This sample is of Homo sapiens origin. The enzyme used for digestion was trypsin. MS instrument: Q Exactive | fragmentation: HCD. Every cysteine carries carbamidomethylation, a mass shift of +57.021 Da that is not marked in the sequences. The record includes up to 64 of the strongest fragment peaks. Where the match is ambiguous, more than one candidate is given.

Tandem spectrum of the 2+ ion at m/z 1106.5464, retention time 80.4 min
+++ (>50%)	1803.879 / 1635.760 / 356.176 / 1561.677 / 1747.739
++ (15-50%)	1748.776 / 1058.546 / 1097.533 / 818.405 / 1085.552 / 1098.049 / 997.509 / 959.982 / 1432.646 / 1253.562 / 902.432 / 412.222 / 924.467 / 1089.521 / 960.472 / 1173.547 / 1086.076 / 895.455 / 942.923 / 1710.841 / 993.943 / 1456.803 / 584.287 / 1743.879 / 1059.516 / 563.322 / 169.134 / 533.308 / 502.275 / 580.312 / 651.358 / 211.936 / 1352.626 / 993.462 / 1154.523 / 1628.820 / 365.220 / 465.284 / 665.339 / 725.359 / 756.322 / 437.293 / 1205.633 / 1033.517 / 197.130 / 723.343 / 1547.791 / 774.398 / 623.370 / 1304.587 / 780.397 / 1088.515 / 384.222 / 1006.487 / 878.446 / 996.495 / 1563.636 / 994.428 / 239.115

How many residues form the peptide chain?
It has 18 residues.

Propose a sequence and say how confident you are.
LLTHWEQMDYGLQFTSSR (0.99)

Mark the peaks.
- 1561.677: y(13)
- 1058.546: y(9)
- 1097.533: precursor-H2O^2
- 1432.646: y(12)
- 1173.547: y(10)
- 895.455: y(8)
- 942.923: y(15)^2
- 651.358: b(5)
- 993.462: y(16)^2
- 1154.523: b(9)
- 465.284: b(4)
- 725.359: y(6)
- 1304.587: y(11)
- 780.397: b(6)
- 878.446: y(8)-NH3